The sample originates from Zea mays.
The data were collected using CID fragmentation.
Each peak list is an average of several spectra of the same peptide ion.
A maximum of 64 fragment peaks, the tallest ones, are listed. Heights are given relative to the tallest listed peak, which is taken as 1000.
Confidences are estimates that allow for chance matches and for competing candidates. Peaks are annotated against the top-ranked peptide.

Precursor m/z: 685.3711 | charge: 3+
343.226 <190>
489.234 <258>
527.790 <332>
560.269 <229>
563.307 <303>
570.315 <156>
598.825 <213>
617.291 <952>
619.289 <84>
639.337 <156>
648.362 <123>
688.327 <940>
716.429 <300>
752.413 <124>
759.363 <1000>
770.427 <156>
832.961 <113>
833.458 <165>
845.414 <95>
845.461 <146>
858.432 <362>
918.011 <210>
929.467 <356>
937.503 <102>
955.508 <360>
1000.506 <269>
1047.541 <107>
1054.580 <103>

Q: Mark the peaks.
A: 489.234 [y5] | 560.269 [y6] | 617.291 [y7] | 688.327 [y8] | 759.363 [y9] | 858.432 [y10] | 929.467 [y11] | 1000.506 [y12] | 570.315 [b6] | 770.427 [b8] | 955.508 [b10] | 1054.580 [b11] | 639.337 [b7-H2O] | 752.413 [b8-H2O] | 937.503 [b10-H2O]

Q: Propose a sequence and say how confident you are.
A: IQGASLSIGQVAAVAAGAGGEAR
Match probability: 0.99

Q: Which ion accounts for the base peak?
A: The annotation at m/z 759.363 is y9, which stands for the last 9 residues (AAGAGGEAR), charge 1+.